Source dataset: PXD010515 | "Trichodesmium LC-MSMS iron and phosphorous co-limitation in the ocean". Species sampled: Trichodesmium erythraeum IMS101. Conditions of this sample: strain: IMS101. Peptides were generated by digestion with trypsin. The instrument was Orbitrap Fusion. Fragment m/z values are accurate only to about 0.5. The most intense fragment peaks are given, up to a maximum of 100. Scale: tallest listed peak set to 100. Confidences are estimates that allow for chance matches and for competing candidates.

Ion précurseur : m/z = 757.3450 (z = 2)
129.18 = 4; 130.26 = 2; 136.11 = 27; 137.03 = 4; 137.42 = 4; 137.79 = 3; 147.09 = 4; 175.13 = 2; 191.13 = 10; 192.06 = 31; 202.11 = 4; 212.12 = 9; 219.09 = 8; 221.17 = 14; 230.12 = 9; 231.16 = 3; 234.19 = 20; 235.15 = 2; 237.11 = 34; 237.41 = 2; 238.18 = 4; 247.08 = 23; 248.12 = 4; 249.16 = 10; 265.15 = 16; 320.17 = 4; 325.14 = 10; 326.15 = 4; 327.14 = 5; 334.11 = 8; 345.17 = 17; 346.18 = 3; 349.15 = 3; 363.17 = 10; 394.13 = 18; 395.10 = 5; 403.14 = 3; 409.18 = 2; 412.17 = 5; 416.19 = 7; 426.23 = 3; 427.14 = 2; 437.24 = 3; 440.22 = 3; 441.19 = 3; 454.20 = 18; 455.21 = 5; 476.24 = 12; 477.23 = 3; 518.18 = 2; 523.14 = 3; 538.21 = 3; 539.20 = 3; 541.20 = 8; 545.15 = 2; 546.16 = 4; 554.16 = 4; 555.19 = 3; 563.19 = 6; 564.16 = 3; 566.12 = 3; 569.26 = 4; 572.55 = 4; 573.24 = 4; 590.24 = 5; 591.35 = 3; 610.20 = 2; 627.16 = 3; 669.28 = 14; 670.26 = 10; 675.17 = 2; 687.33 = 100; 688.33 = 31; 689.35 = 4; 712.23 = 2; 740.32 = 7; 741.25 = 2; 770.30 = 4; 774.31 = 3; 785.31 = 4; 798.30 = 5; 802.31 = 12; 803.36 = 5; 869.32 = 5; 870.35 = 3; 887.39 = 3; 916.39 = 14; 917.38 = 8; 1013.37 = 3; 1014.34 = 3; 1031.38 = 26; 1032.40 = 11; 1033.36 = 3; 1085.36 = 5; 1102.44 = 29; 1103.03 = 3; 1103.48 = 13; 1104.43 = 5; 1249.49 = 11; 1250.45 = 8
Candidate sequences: {"YTFADNDPNLESK": 0.99}
PTMs: none; Chemical formula: C66H96N16O25; Matched intensity: 54%; Bond coverage: 11 of 12; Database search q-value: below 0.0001; Organism: Trichodesmium erythraeum
Fragment matches:
147.09,y1
234.19,y2
237.11,a2
247.08,b2-H2O
265.15,b2
345.17,y3-H2O
363.17,y3
394.13,b3-H2O
395.10,b3-H2O 13C
412.17,b3
476.24,y4
477.23,y4 13C
573.24,y5-NH3
590.24,y5
669.28,y6-H2O
687.33,y6
688.33,y6 13C
712.23,b6
785.31,y7-NH3
802.31,y7
803.36,y7 13C
916.39,y8
917.38,y8 13C
1013.37,y9-H2O
1031.38,y9
1032.40,y9 13C
1102.44,y10
1249.49,y11
1250.45,y11 13C